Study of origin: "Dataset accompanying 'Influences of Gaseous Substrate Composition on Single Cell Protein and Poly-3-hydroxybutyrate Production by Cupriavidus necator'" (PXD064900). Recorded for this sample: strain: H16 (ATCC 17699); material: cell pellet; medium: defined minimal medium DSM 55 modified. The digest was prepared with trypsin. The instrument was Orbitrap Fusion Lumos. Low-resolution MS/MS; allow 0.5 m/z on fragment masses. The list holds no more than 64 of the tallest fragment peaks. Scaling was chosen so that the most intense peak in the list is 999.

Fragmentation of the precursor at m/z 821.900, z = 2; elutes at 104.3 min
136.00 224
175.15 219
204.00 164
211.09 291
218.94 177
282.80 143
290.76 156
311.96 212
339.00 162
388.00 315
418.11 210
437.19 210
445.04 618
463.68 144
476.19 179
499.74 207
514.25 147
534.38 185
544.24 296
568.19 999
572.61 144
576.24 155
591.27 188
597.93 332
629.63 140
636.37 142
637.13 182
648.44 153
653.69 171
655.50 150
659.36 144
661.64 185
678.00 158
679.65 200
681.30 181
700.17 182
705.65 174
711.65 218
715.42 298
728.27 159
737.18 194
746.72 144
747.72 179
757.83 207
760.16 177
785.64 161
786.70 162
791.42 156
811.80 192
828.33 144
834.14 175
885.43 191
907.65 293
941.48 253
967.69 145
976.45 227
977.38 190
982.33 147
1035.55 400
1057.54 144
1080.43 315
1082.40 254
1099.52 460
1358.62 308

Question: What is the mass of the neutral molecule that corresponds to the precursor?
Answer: The m/z less the proton mass (1.00728), all multiplied by 2, is 1641.785 Da.

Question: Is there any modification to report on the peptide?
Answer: Yes; cyclisation to pyroglutamate on the N-terminus, oxidation on M3 and oxidation on M10.

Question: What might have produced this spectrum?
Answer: [Gln->pyro-Glu]-QEM[Oxidation]GVGTLLM[Oxidation]PQPAR
Est. probability: 0.99

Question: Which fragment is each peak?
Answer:
175.15  y1
388.00  b3
445.04  b4
544.24  b5
568.19  y5
715.42  y6
828.33  y7
941.48  y8
1057.54  b10-H2O
1099.52  y10